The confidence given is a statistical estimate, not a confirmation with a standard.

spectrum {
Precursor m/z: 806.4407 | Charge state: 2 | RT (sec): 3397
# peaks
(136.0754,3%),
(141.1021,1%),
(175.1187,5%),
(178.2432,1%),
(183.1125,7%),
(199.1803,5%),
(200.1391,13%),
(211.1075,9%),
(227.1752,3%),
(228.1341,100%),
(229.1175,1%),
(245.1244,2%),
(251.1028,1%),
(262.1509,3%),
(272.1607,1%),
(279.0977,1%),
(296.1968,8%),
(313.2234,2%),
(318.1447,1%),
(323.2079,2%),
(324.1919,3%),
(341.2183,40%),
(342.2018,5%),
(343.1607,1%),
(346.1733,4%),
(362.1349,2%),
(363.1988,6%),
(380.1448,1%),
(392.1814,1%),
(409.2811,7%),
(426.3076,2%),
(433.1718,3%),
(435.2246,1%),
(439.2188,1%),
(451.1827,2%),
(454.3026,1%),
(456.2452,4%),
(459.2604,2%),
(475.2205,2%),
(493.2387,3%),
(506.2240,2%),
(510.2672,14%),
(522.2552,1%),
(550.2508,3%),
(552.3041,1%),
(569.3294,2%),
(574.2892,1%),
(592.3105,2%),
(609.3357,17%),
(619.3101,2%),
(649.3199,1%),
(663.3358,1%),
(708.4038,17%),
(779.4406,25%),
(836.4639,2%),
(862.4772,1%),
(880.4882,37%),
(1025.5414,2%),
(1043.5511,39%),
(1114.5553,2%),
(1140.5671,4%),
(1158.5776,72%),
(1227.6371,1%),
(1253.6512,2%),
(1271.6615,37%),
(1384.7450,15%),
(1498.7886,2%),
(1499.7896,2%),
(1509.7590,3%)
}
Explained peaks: 175.12 = y1, 262.15 = y2, 363.20 = y3, 510.27 = y4, 609.34 = y5, 708.40 = y6, 779.44 = y7, 880.49 = y8, 1043.55 = y9, 1158.58 = y10, 1271.66 = y11, 1384.75 = y12, 1498.79 = y13, 228.13 = b2, 341.22 = b3, 454.30 = b4, 569.33 = b5, 245.12 = y2-NH3, 346.17 = y3-NH3, 493.24 = y4-NH3, 592.31 = y5-NH3, 862.48 = y8-H2O, 1025.54 = y9-H2O, 1140.57 = y10-H2O, 1253.65 = y11-H2O, 211.11 = b2-NH3, 323.21 = b3-H2O, 324.19 = b3-NH3, 552.30 = b5-NH3, 200.14 = a2, 313.22 = a3, 426.31 = a4, 199.18 = LL-CO internal, 227.18 = LL internal, 229.12 = LD internal, 251.10 = DY-CO internal, 272.16 = TAV internal, 279.10 = DY internal, 342.20 = LLD internal, 362.13 = DYT-H2O internal, 380.14 = DYT internal, 392.18 = LDY internal, 435.22 = YTAV internal, 451.18 = DYTA internal, 456.25 = NLLD internal, 136.08 = imm. Y, 1499.79 = y13 isotope
Best match: INLLDYTAVVFTSR
Confidence: 99%
Not ruled out: none in contention
PTMs: none | Molecular formula: C74H118N18O22 | Theoretical neutral mass: 1610.8668 Da | Mass error: +0.0 ppm | Intensity explained: 91% | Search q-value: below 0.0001

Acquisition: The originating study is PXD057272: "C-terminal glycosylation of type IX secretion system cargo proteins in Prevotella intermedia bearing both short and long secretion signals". organism=Prevotella intermedia ATCC 25611 = DSM 20706. Enzymatic digestion was performed using trypsin. What were the spectra measured on? Orbitrap Fusion Lumos.